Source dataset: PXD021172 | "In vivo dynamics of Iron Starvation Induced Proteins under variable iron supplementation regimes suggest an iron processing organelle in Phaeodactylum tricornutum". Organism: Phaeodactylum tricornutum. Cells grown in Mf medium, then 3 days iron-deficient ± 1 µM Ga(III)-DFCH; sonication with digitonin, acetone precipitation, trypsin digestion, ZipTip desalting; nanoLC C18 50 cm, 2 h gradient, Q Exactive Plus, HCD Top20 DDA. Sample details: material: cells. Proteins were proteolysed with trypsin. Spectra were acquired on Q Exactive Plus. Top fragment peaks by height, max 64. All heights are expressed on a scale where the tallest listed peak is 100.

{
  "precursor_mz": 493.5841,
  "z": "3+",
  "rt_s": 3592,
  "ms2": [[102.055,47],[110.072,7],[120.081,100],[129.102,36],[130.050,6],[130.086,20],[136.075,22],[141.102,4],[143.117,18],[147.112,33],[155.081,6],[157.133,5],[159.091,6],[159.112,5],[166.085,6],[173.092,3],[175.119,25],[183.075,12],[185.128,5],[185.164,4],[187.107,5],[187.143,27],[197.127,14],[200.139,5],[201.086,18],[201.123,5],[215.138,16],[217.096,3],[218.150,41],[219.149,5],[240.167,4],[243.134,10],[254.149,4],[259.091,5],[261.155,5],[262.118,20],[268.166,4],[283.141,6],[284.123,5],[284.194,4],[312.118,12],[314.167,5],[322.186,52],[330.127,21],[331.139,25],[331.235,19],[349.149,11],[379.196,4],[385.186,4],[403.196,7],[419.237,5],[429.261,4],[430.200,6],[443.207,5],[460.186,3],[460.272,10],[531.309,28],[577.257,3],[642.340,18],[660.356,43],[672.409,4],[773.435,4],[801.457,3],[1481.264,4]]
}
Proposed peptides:
1. FNSVEEIEAEIAK (99%)
Modifications: none; Elemental formula: C65H103N15O24; Mass error: +0.3 ppm; Matched intensity: 67%; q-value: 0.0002; Protein match: Lipoprotein, type 6 (PHATRDRAFT_54971, B7G935); Protein's organism: Phaeodactylum tricornutum; Order not shown by the fragments: F1-N2, V4-E5
Annotated peaks: 102.055: imm. E; 120.081: imm. F; 129.102: y1-18; 130.086: y1-17; 147.112: y1; 157.133: internal IA-28; 159.112: internal SV-28; 173.092: internal EA-28; 183.075: internal EA-18; 185.128: internal IA; 187.107: internal SV; 200.139: y2-18; 201.086: internal EA; 201.123: y2-17; 215.138: internal EI-28; 218.150: y2; 243.134: internal EI; 259.091: internal EE; 262.118: b2; 312.118: internal EAE-18; 314.167: internal IEA; 330.127: internal EAE; 331.139: b3-18; 331.235: y3; 349.149: b3; 460.272: y4; 531.309: y5; 577.257: b5; 642.340: y6-18; 660.356: y6; 773.435: y7